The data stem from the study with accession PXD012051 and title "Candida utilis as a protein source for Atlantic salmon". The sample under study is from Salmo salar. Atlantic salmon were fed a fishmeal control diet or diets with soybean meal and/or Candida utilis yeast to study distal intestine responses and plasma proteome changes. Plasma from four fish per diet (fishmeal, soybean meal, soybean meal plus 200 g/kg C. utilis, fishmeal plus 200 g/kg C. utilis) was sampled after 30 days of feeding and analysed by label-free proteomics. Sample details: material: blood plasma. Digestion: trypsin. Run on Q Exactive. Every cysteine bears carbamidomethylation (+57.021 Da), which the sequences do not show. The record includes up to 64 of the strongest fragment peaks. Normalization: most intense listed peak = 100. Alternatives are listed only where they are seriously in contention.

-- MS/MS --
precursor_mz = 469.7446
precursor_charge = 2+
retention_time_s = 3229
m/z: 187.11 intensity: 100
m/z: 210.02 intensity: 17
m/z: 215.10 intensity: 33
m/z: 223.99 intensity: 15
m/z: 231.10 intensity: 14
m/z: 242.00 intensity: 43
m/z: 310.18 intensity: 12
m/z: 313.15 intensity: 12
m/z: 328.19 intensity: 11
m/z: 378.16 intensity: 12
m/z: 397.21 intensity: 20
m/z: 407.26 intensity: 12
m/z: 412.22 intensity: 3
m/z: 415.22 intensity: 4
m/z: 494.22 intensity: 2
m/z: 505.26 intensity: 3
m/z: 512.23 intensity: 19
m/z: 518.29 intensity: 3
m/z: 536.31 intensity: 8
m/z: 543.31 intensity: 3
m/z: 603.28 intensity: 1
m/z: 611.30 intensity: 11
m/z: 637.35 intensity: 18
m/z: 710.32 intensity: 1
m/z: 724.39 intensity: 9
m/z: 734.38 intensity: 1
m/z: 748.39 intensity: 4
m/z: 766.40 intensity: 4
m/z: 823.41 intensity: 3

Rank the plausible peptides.
DVLVDSKY
Confidence: 99%
Not ruled out: none close

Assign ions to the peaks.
{"a2": 187.11, "b2": 215.10, "y2": 310.18, "b3": 328.19, "y3": 397.21, "LVDS internal": 415.22, "y4-18": 494.22, "y4": 512.23, "y5": 611.30, "y6": 724.39}

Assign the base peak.
The identity of the m/z 187.11 peak is a2: the first 2 residues (DV), charge 1+, minus CO.

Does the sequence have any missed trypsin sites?
No cut occurred after K7, so the count is 1.

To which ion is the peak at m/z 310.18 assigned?
For m/z 310.18, the assignment is y2: the last 2 residues (KY), charge 1+.